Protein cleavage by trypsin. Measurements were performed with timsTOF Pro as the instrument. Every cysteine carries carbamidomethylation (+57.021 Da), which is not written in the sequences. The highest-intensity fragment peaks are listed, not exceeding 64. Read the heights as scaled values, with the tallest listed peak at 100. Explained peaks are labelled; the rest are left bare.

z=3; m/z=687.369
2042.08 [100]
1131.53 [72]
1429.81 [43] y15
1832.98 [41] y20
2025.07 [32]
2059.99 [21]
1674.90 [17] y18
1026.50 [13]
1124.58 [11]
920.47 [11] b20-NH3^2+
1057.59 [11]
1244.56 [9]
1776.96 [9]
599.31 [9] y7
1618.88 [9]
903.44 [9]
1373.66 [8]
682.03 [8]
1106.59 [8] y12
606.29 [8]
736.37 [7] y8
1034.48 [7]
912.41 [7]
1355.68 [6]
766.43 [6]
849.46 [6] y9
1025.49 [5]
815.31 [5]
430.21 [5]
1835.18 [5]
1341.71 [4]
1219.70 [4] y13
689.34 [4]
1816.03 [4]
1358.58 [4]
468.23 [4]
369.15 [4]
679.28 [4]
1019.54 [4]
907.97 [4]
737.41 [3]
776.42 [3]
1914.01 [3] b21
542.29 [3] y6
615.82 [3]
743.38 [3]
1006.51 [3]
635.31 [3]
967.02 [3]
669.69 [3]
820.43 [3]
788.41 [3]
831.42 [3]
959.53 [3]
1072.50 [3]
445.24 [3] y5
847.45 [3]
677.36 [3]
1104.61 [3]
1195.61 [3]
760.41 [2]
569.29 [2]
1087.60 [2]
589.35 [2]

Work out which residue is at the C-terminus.
Lysine, i.e. K.

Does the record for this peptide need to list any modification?
None to report.

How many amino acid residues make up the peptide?
Residue count: 22.

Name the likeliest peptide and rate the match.
QVGTGSTPLLSVALHGPPGSGK
Match confidence: 0.99

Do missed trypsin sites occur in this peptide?
The peptide contains none.

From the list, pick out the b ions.
b21.

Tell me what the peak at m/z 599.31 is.
The peak at m/z 599.31 is the ion y7, which here means the last 7 residues (GPPGSGK), charge 1+.